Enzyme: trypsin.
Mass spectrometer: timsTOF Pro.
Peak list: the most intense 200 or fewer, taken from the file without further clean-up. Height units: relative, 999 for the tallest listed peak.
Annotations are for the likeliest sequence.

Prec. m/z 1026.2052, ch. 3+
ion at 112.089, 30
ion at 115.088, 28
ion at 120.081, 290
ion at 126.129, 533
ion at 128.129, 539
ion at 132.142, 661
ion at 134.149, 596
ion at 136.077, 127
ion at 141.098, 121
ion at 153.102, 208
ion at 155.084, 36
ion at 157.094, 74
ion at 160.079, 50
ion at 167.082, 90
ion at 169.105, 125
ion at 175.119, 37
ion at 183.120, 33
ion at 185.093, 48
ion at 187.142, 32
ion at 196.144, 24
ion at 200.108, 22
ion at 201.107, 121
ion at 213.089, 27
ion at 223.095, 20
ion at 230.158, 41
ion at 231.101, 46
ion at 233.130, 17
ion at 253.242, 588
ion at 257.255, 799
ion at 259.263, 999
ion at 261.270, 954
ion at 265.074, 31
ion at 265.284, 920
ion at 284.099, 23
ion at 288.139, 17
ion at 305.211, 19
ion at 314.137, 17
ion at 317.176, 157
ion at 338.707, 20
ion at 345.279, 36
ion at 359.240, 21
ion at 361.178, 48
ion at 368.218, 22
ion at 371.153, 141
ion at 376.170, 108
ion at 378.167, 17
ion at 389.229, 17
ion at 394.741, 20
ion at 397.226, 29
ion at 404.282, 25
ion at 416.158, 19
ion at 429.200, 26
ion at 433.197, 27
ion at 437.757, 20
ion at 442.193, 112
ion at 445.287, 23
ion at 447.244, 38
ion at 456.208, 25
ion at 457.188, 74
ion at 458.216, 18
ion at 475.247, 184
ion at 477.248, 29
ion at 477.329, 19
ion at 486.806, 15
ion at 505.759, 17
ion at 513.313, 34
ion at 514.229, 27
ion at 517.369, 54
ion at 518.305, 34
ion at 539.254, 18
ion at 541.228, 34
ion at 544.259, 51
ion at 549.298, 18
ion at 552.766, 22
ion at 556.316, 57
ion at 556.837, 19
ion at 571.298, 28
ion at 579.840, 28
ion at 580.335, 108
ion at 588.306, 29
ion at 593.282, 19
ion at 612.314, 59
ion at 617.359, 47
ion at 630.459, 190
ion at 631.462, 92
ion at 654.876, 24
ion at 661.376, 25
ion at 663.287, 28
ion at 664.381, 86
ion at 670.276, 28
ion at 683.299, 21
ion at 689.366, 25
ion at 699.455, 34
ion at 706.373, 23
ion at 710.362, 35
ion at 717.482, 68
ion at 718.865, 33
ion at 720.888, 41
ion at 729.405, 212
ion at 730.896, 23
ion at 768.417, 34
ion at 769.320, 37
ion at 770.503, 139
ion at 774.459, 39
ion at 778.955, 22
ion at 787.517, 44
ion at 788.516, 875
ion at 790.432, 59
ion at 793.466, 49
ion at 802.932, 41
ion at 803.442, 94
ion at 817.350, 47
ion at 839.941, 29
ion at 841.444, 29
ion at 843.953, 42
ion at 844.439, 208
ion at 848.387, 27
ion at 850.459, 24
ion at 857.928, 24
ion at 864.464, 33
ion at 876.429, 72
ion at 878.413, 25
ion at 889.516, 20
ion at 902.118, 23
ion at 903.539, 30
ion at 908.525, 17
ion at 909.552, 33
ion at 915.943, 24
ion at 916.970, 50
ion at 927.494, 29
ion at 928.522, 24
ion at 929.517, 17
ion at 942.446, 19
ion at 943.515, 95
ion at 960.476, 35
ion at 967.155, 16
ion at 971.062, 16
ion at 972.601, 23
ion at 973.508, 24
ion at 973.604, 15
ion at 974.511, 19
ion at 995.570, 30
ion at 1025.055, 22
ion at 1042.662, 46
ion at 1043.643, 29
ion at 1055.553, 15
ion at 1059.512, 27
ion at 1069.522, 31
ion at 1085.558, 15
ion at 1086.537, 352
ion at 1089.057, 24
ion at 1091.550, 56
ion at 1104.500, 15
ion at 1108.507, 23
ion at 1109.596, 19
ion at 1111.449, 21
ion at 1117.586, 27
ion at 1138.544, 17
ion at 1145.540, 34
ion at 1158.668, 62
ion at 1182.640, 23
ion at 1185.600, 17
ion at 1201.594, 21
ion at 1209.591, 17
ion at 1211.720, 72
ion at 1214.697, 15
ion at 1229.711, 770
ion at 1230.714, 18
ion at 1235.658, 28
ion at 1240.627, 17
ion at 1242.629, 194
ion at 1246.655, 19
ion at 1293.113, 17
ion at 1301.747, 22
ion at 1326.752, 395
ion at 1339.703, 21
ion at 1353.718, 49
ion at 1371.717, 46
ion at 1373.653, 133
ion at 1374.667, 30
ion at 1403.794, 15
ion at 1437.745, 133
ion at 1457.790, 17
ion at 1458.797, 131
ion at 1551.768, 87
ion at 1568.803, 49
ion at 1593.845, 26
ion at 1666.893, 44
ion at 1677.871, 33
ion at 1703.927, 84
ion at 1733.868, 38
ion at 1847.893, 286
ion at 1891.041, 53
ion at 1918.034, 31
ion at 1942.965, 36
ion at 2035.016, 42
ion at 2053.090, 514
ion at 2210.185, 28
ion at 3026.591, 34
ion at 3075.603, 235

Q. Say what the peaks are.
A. 729.41 = y3 | 844.44 = y4 | 1086.54 = y6 | 1185.60 = y7 | 1242.63 = y8 | 1373.65 = y9 | 1847.89 = y13 | 404.28 = b1 | 517.37 = b2 | 630.46 = b3 | 717.48 = b4 | 788.52 = b5 | 972.60 = b7 | 1043.64 = b8 | 1158.67 = b9 | 1229.71 = b10 | 1326.75 = b11 | 1457.79 = b12 | 1703.93 = b14 | 1069.52 = y6-NH3 | 915.94 = y13-NH3^2 | 770.50 = b5-H2O | 288.14 = int. VMG | 371.15 = int. PSAD | 376.17 = int. PMF | 442.19 = int. PSADA | 790.43 = int. NQDK[+304.2071] | 120.08 = immonium F | 136.08 = immonium Y | 126.13 = reporter | 128.13 = reporter | 132.14 = reporter | 134.15 = reporter | 631.46 = b3 iso1 | 973.60 = b7 iso1 | 1230.71 = b10 iso1 | 1374.67 = y9 iso1

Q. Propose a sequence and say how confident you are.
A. [+304.2071]-VIISAPSADAPMFVMGVNQDK[+304.2071]YD [0.99]